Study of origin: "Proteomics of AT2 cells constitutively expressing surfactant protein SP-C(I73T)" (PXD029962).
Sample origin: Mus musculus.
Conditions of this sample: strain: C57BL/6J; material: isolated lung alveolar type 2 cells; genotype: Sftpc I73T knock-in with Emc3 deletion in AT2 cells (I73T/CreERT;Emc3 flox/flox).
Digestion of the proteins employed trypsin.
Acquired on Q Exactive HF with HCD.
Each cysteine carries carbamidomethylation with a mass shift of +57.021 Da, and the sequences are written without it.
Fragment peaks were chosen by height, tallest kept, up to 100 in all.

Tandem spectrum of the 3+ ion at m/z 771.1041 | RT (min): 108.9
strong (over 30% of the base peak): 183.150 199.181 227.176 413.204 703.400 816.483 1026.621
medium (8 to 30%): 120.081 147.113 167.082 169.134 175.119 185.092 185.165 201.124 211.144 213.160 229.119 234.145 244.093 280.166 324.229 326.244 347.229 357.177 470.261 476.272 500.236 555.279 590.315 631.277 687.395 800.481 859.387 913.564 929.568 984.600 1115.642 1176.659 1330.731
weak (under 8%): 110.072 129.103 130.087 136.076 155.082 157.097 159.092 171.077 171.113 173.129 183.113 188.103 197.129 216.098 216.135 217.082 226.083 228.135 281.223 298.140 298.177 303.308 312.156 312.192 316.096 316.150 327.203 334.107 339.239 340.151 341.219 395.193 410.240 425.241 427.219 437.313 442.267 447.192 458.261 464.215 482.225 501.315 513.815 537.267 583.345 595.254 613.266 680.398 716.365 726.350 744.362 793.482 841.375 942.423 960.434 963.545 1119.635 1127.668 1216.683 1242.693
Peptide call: ILVPSLDSMLDTPLIINELSK (confidence 0.99)
Theoretical neutral mass: 2310.2756 Da
Error: +6.4 ppm
Protein match: Phospholipid-transporting ATPase ABCA3 (Abca3, Q8R420)
Species: Mus musculus
Precursor neutral mass: 2310.290 Da
Interpreted peaks: 147.113 -> y(1), 234.145 -> y(2), 347.229 -> y(3), 476.272 -> y(4), 590.315 -> y(5), 703.400 -> y(6), 816.483 -> y(7), 929.568 -> y(8), 1026.621 -> y(9), 513.815 -> y(9)^2, 1127.668 -> y(10), 1242.693 -> y(11), 227.176 -> b(2), 326.244 -> b(3), 129.103 -> y(1)-H2O, 130.087 -> y(1)-NH3, 216.135 -> y(2)-H2O, 458.261 -> y(4)-H2O, 199.181 -> a(2), 280.166 -> internal PSL-H2O, 298.140 -> internal SLD-H2O, 298.177 -> internal PSL, 312.192 -> internal TPL, 316.096 -> internal DSM-H2O, 316.150 -> internal SLD, 324.229 -> internal PLI, 334.107 -> internal DSM, 341.219 -> internal IIN, 357.177 -> internal INE, 413.204 -> internal PSLD, 427.219 -> internal LDTP, 437.313 -> internal PLII, 447.192 -> internal LDSM, 470.261 -> internal IINE, 500.236 -> internal PSLDS, 631.277 -> internal PSLDSM, 680.398 -> internal PLIINE